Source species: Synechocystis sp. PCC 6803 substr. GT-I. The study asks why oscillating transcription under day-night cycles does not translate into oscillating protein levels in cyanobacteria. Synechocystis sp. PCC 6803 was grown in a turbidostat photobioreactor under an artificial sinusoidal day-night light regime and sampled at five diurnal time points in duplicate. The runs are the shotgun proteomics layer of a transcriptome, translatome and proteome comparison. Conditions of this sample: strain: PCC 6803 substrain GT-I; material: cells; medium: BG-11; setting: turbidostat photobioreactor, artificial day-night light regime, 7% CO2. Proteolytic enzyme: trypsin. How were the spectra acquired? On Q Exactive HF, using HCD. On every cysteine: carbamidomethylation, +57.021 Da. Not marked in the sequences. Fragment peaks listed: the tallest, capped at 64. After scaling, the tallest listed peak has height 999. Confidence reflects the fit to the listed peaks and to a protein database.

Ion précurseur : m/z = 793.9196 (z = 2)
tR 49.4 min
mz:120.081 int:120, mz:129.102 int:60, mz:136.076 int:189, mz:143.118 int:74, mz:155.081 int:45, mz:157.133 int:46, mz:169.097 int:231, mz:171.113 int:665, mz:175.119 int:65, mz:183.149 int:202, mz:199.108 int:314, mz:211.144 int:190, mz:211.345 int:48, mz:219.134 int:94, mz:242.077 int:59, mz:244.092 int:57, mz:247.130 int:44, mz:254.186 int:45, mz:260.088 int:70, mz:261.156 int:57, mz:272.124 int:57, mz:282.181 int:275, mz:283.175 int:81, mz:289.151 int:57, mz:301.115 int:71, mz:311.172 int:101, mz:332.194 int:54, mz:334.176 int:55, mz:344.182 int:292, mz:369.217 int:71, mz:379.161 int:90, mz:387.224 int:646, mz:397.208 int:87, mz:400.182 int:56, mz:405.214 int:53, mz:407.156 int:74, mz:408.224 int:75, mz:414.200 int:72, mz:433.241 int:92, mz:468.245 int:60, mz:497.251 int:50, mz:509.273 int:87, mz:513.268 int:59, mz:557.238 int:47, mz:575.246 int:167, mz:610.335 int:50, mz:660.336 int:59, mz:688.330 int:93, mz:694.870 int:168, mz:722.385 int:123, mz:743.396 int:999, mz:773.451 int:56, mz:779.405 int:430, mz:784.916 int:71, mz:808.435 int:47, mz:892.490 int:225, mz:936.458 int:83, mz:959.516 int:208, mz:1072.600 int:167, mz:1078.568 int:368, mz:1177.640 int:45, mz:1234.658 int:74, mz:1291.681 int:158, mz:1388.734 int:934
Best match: TPPGGVWLGPSSIYR [high, 99%]
PTMs: none | Precursor error: -0.4 ppm | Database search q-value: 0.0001 | Taxon: Synechocystis sp. | Precursor neutral mass: 1585.825 Da | Order not shown by the fragments: P10-Y14
Assignments:
mz:120.081 int:120 (unassigned), mz:129.102 int:60 (unassigned), mz:136.076 int:189 (imm(Y)), mz:143.118 int:74 (unassigned), mz:155.081 int:45 (int(PG)), mz:157.133 int:46 (unassigned), mz:169.097 int:231 (unassigned), mz:171.113 int:665 (a2), mz:175.119 int:65 (y1), mz:183.149 int:202 (unassigned), mz:199.108 int:314 (b2), mz:211.144 int:190 (unassigned), mz:211.345 int:48 (unassigned), mz:219.134 int:94 (unassigned), mz:242.077 int:59 (unassigned), mz:244.092 int:57 (unassigned), mz:247.130 int:44 (unassigned), mz:254.186 int:45 (unassigned), mz:260.088 int:70 (unassigned), mz:261.156 int:57 (unassigned), mz:272.124 int:57 (int(PSS)), mz:282.181 int:275 (unassigned), mz:283.175 int:81 (unassigned), mz:289.151 int:57 (unassigned), mz:301.115 int:71 (unassigned), mz:311.172 int:101 (int(PGGV)), mz:332.194 int:54 (unassigned), mz:334.176 int:55 (unassigned), mz:344.182 int:292 (unassigned), mz:369.217 int:71 (unassigned), mz:379.161 int:90 (unassigned), mz:387.224 int:646 (unassigned), mz:397.208 int:87 (unassigned), mz:400.182 int:56 (unassigned), mz:405.214 int:53 (unassigned), mz:407.156 int:74 (unassigned), mz:408.224 int:75 (int(PPGGV)), mz:414.200 int:72 (unassigned), mz:433.241 int:92 (unassigned), mz:468.245 int:60 (unassigned), mz:497.251 int:50 (int(PGGVW)), mz:509.273 int:87 (b6), mz:513.268 int:59 (unassigned), mz:557.238 int:47 (unassigned), mz:575.246 int:167 (unassigned), mz:610.335 int:50 (int(PGGVWL)), mz:660.336 int:59 (unassigned), mz:688.330 int:93 (unassigned), mz:694.870 int:168 (y13 2+), mz:722.385 int:123 (y6), mz:743.396 int:999 (y14 2+), mz:773.451 int:56 (unassigned), mz:779.405 int:430 (y7), mz:784.916 int:71 (precursor-H2O 2+), mz:808.435 int:47 (b8), mz:892.490 int:225 (y8), mz:936.458 int:83 (unassigned), mz:959.516 int:208 (unassigned), mz:1072.600 int:167 (unassigned), mz:1078.568 int:368 (y9), mz:1177.640 int:45 (y10), mz:1234.658 int:74 (y11), mz:1291.681 int:158 (y12), mz:1388.734 int:934 (y13)